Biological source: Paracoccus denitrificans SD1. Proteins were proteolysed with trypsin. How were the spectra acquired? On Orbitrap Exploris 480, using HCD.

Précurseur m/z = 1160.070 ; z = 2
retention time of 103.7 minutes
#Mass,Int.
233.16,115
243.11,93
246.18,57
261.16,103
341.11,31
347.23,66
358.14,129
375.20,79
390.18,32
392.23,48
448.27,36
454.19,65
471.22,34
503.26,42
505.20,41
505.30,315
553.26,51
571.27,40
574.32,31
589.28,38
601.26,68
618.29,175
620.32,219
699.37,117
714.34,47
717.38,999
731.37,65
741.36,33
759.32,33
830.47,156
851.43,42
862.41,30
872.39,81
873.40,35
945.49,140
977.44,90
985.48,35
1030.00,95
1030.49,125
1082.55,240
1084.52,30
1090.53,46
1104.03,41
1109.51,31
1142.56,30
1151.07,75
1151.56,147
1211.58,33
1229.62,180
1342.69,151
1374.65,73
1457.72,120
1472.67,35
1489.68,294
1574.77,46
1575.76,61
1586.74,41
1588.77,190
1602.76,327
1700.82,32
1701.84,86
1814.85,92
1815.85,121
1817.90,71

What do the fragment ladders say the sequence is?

Precursor (2+) at m/z 1160.070: neutral mass 2318.125 Da.

y-ion series, C-terminus onward, starting at 19.018 (water plus a proton):
y2 246.18: +227.16 = a gap (could be K + V, in either order)
y3 347.23: +101.05 = T
y4 448.27: +101.04 = T
y5 505.30: +57.03 = G
y6 620.32: +115.02 = maybe D
y7 717.38: +97.06 = P
y8 830.47: +113.09 = L/I
y9 945.49: +115.02 = D
y10 1082.55: +137.06 = H
y11 1229.62: +147.07 = F
y13 1457.72: +228.10 = a gap (could be D + L/I, or E + V, or M + P, or N + N, in either order)
y14 1588.77: +131.05 = M
y15 1701.84: +113.07 = L/I
How far from the last y ion to MH+? 617.29 = an unassigned stretch

b fragments, read from the N-terminus, starting with one proton (1.007):
b2 261.16: +260.15 = a gap (could be F + L/I, in either order)
b3 375.20: +114.04 = N
b4 503.26: +128.06 = Q
b5 618.29: +115.03 = D
b6 731.37: +113.08 = L/I
b7 862.41: +131.04 = M
b8 977.44: +115.03 = D
b9 1090.53: +113.09 = L/I
b11 1374.65: +284.12 = a gap (could be F + H, in either order)
b12 1489.68: +115.03 = D
b13 1602.76: +113.08 = L/I
b15 1814.85: +212.09 = a gap (could be D + P, in either order)

Together the steps give [gap 260.15]NQDLMDLFHDLP[gap 115.02]GTT[gap 227.16], with each open stretch written as its mass. Any L could be I.

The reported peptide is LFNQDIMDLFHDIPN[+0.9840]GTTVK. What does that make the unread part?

260.15 = LF (calculated 260.152)
115.02 = N[+0.9840] (calculated 115.027)
227.16 = VK (calculated 227.163)
Its calculated mass is 2318.125 Da, and the precursor gives 2318.125.

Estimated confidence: very strong, 99%
Ion assignments:
m/z 717.38: y7+
m/z 1602.76: b13+
m/z 505.30: y5+
m/z 1489.68: b12+
m/z 1082.55: y10+
m/z 620.32: y6+
m/z 1588.77: y14+
m/z 1229.62: y11+
m/z 618.29: b5+
m/z 830.47: y8+
m/z 1151.56: parent-NH3++
m/z 945.49: y9+
m/z 358.14: internal NQD
m/z 1815.85: b15+ isotope
m/z 1457.72: y13+
m/z 699.37: y7-H2O+
m/z 233.16: a2+
m/z 261.16: b2+
m/z 243.11: internal NQ
m/z 1814.85: b15+
m/z 977.44: b8+
m/z 1701.84: y15+
m/z 375.20: b3+
m/z 1151.07: parent-H2O++
m/z 1374.65: b11+
m/z 601.26: b5-NH3+
m/z 347.23: y3+
m/z 731.37: b6+
m/z 246.18: y2+
m/z 714.34: b6-NH3+
m/z 1574.77: a13+
m/z 1090.53: b9+
m/z 851.43: y15++
m/z 503.26: b4+
m/z 505.20: internal FNQD
m/z 571.27: internal PN[+0.9840]GTTV
m/z 448.27: y4+
m/z 471.22: internal NQDI
m/z 390.18: internal FNQ
m/z 862.41: b7+